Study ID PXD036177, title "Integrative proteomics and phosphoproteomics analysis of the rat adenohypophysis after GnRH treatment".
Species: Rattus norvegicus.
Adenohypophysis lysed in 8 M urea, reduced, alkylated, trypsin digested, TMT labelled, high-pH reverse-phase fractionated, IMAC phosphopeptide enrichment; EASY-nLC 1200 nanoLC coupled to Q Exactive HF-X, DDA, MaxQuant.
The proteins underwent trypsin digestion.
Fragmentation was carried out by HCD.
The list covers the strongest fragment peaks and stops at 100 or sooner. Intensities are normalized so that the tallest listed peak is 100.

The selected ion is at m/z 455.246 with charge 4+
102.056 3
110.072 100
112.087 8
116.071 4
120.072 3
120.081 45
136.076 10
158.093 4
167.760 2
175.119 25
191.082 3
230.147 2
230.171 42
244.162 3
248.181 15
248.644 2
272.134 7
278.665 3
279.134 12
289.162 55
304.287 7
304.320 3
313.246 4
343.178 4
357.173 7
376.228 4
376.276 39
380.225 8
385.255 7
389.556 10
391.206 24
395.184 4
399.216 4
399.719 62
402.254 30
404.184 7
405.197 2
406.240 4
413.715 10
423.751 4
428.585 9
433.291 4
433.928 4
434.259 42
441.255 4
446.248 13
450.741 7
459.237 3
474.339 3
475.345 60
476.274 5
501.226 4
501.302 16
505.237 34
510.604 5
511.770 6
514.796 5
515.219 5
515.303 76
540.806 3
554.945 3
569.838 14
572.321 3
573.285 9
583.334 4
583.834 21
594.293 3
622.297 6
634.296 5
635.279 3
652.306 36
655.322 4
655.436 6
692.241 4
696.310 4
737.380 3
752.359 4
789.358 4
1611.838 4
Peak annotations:
ion	m/z
y1 +R	175.119
y2 +N	289.162
y3 +D	404.184
y4 +T	505.237
y5 +F	652.306
y6 +H	789.358
y6²⁺	395.184
b2 +[TMT6plex]-TD	446.248
b3²⁺ +K[TMT6plex]	402.254
b5²⁺ +PE	515.303
b6²⁺ +H	583.834
b6³⁺	389.556
b9³⁺ +FTD	510.604
y1-NH3	158.093
y2-NH3	272.134
y5-H2O	634.296
y5-NH3	635.279
precursor-H2O⁴⁺	450.741
imm(E)	102.056
imm(H)	110.072
imm(R-NH3)	112.087
imm(F)	120.081
intact tag	230.171
Possible identities:
* [TMT6plex]-TDK[TMT6plex]PEHFTDNR - 99%
Theoretical neutral mass: 1816.9474 Da
Cleavages seen: 8 of 10
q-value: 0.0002
Observed mass: 1816.955 Da
Order not fixed by the main ion series: T1-D2, P4-E5